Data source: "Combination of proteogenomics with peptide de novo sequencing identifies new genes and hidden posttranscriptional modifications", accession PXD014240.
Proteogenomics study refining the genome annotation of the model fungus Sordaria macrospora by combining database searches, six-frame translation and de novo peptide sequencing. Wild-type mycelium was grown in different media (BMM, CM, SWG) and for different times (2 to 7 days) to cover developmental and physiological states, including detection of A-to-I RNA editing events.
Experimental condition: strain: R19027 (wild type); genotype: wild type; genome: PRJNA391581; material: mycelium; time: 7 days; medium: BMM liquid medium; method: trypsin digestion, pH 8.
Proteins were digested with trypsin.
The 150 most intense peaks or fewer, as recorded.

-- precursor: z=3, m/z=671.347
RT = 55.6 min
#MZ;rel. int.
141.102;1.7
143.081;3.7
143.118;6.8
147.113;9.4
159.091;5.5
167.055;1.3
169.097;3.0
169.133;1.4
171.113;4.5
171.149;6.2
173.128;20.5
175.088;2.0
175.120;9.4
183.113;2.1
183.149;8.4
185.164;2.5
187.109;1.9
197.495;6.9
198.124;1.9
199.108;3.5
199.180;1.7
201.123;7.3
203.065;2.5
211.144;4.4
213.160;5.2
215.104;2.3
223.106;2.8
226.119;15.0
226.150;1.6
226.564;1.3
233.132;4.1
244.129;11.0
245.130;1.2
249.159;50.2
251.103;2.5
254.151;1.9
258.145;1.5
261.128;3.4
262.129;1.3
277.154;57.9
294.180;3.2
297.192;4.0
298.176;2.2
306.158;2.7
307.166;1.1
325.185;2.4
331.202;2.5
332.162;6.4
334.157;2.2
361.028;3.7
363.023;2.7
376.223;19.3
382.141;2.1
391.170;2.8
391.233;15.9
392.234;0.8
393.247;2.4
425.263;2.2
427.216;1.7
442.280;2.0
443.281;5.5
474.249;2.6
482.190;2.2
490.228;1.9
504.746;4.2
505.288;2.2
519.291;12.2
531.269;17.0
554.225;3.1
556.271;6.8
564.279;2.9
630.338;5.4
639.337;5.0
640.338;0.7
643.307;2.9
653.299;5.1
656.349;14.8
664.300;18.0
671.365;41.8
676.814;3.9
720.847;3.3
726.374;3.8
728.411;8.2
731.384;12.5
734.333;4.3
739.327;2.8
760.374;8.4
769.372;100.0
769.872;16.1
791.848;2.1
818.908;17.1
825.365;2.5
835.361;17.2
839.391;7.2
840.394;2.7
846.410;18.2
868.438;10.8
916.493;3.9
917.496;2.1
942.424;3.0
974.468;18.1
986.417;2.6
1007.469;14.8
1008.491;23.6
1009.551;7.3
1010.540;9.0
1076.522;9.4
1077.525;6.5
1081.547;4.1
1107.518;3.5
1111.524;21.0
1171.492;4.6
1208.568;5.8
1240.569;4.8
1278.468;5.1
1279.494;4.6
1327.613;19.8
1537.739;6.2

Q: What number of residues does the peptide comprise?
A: 18 residues.

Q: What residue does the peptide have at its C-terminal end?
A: Arginine, symbol R.

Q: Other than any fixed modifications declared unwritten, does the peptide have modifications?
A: Nope.

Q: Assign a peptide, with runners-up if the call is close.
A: YLVVPISEHQDTVGPMAR
Conf.: very high

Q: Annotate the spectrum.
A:
m/z 173.128: int IS-CO
m/z 175.120: y1
m/z 183.113: int IS-H2O
m/z 183.149: int PI-CO
m/z 185.164: int LV-CO
m/z 201.123: int IS
m/z 211.144: int PI
m/z 213.160: int LV
m/z 249.159: a2
m/z 254.151: int VGP
m/z 258.145: int TVG
m/z 277.154: b2
m/z 298.176: int PIS
m/z 376.223: b3
m/z 427.216: int PISE
m/z 474.249: y4
m/z 531.269: y5
m/z 556.271: y10++
m/z 564.279: int PISEH
m/z 630.338: y6
m/z 664.300: y12++
m/z 720.847: y13++
m/z 731.384: y7
m/z 760.374: y14-H2O++
m/z 769.372: y14++
m/z 769.872: y14++ M+1
m/z 818.908: y15++
m/z 846.410: y8
m/z 868.438: y16++
m/z 974.468: y9
m/z 1111.524: y10
m/z 1240.569: y11
m/z 1327.613: y12
m/z 1537.739: y14
Another precursor seems to contribute: AATVSDDGSMC(+57.02)FLHGAPFK/3 at m/z 670.97, with b2 143.081, y1 147.113, b3 244.129, y2 294.180, y3 391.233, y5 519.291, y6 656.349